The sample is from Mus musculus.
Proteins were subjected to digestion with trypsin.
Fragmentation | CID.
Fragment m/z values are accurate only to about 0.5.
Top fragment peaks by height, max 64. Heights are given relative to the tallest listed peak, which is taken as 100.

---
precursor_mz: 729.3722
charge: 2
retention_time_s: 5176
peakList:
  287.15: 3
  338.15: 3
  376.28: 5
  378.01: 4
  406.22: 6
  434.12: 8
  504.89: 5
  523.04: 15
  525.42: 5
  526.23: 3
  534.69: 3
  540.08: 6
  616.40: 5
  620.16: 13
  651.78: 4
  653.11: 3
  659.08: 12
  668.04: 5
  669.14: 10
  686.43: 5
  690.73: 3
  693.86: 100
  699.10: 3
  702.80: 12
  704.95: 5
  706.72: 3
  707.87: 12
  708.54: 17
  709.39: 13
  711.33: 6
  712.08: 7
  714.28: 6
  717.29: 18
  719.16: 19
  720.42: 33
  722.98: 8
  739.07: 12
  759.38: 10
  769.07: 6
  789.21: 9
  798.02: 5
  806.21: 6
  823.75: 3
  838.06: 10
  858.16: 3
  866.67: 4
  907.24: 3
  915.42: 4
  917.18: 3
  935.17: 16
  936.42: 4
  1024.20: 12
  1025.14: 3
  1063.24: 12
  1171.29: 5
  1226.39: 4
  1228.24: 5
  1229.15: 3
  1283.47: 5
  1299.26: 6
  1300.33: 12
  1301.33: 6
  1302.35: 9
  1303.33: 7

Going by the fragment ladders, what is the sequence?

In neutral form, the 2+ precursor at m/z 729.3722 has a mass of 1456.730 Da.

Beginning at water plus a proton (19.018), read the y ions from the C-terminus:
y ion 523.04: +504.02 = possibly F + K(+229.16), or K(+229.16) + M(+15.99)
y ion 739.07: +216.03 = possibly D + T, or E + S
y ion 838.06: +98.99 = V
y ion 1024.20: +186.14 = W
y ion 1171.29: +147.09 = F
Last y ion to MH+: 286.45 = G with the terminal +229.16

The b series is read from the N-terminus and starts from a proton (1.007):
b1 287.15: +286.14 = G with the terminal +229.16
b2 434.12: +146.97 = F
b3 620.16: +186.04 = W
b4 719.16: +99.00 = V
b5 806.21: +87.05 = S
b6 935.17: +128.96 = E
b7 1063.24: +128.07 = Q
b8 1226.39: +163.15 = Y
b9 1283.47: +57.08 = G
How far from the last b ion to MH+ minus water? 156.26 = R

Calculated mass 1456.730 Da; matched peptide (+229.16)-GFWVSEQYGR.

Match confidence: 99%
Peak labels:
- b1, 287.15
- y3-NH3, 378.01
- a2, 406.22
- b2, 434.12
- y4, 523.04
- b3, 620.16
- b4, 719.16
- p-H2O++, 720.42
- y6, 739.07
- b5, 806.21
- y7, 838.06
- a6, 907.24
- b6-H2O, 917.18
- b6, 935.17
- y8, 1024.20
- y8 M+1, 1025.14
- b7, 1063.24
- y9, 1171.29
- b8, 1226.39
- b9, 1283.47